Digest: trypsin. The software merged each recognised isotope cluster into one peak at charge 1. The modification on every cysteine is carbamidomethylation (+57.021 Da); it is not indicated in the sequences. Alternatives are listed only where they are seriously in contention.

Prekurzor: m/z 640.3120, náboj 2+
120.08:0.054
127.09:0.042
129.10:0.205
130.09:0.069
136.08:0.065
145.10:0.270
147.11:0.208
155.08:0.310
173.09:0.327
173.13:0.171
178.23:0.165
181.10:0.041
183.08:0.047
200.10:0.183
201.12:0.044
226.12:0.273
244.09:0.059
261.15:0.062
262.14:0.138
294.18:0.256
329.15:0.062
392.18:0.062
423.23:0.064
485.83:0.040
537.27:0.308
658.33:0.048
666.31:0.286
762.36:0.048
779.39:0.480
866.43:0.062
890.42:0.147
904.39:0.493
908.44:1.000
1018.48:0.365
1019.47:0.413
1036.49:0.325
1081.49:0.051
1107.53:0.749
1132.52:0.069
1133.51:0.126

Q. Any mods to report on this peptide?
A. No reportable modification.

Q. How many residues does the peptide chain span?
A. Number of residues: 11.

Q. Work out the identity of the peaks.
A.
147.11 y1 +K
294.18 y2 +F
423.23 y3 +E
537.27 y4 +N
666.31 y5 +E
779.39 y6 +L
908.44 y7 +E
1036.49 y8 +Q
1107.53 y9 +A
173.09 b2 +AT
1133.51 b10
129.10 y1-H2O
130.09 y1-NH3
762.36 y6-NH3
890.42 y7-H2O
1018.48 y8-H2O
1019.47 y8-NH3
155.08 b2-H2O
226.12 b3-H2O
145.10 a2
200.10 internal AQ
244.09 internal EN
329.15 internal AQE
120.08 immonium F

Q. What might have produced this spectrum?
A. ATAQELENEFK [confident, 99%]

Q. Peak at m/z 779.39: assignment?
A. You are looking at y6 at m/z 779.39, which corresponds to the last 6 residues (LENEFK), charge 1+.

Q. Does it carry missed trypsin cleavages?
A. No, none.

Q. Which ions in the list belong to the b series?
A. b2 and b10.